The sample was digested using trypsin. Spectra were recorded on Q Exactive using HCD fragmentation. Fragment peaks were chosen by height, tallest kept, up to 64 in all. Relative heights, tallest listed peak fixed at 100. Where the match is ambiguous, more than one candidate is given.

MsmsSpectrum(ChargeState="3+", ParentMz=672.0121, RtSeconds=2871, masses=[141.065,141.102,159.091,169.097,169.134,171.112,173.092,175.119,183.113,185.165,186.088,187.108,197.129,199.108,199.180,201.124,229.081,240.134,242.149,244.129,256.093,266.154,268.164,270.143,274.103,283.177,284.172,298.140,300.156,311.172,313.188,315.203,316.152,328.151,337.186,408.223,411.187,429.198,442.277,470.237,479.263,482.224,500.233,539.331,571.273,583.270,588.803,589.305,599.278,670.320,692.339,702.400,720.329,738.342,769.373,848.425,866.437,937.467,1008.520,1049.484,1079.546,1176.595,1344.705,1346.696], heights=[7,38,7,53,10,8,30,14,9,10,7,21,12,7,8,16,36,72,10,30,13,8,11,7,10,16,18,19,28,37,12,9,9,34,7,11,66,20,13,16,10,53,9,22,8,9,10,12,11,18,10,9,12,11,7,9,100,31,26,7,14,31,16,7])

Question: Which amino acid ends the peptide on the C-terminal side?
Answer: K = lysine.

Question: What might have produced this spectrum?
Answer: (+42.01)-ADVTAAVPAPAAAPVAEGEHK
Conf.: 0.99

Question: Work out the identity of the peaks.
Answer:
y2	284.172
y4	470.237
y5	599.278
y6	670.320
y7	769.373
y8	866.437
y9	937.467
y10	1008.520
y11	1079.546
y12	1176.595
y12²⁺	588.803
b2	229.081
b3	328.151
b4	429.198
b5	500.233
b6	571.273
b15	1344.705
y8-H2O	848.425
b4-H2O	411.187
b5-H2O	482.224
a3	300.156
int PA-CO	141.102
int PA	169.097
int VP-CO	169.134
int AV	171.112
int TA	173.092
int VT-H2O	183.113
int VP	197.129
int VT	201.124
int APA	240.134
int AAV	242.149
int TAA	244.129
int AVP	268.164
int DVT-H2O	298.140
int APAA	311.172
int DVT	316.152
int PAPA	337.186
int PAPAA	408.223
int PAPAAA	479.263
int PVAEGE	583.270
y12²⁺+i	589.305

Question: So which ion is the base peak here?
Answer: For m/z 866.437, the assignment is y8: the last 8 residues (PVAEGEHK), charge 1+.

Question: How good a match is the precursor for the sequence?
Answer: Theory gives m/z 672.0128; the error is then -1.1 ppm.

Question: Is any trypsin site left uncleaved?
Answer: The peptide contains none.